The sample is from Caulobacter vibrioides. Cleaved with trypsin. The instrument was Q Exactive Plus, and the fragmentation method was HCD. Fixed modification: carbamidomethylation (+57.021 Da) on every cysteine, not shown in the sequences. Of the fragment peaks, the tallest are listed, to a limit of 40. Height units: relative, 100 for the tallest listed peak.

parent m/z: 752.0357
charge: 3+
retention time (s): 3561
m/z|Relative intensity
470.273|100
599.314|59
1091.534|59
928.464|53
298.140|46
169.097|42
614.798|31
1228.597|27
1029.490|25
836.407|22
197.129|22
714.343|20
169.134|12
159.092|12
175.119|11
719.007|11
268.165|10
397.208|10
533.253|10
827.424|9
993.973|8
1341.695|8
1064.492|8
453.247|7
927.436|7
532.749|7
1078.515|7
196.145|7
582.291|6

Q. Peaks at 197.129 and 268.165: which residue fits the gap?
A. The difference is 71.036, which corresponds to alanine (A), residue mass 71.037.

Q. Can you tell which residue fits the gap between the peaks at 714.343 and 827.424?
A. It works out to 113.081, which fits leucine or isoleucine (L/I) (residue mass 113.084).

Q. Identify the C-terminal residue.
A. It is arginine (R).

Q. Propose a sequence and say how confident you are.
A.
1) VPAEWSGWLHYTLDEPPTR (0.99)

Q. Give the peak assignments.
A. 159.092 = Imm-W, 169.097 = int PA, 169.134 = a2, 175.119 = y1, 197.129 = b2, 268.165 = b3, 298.140 = int PAE, 397.208 = b4, 453.247 = y4-17, 470.273 = y4, 582.291 = b10^2, 599.314 = y5, 614.798 = y10^2, 714.343 = y6, 827.424 = y7, 836.407 = y14^2, 928.464 = y8, 993.973 = y16^2, 1029.490 = y17^2, 1091.534 = y9, 1228.597 = y10, 1341.695 = y11

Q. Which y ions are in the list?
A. y1, y4, y5, y6, y7, y8, y9, y10, y11, y14, y16 and y17.

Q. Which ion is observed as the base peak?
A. Identity of m/z 470.273: y4 - the last 4 residues (PPTR), charge 1+.

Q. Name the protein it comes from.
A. NADH dehydrogenase (CCNA_01964, A0A0H3C8M7), residues 65 to 83.

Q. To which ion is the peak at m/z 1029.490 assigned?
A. The annotation at m/z 1029.490 is y17^2, which stands for the last 17 residues (AEWSGWLHYTLDEPPTR), charge 2+.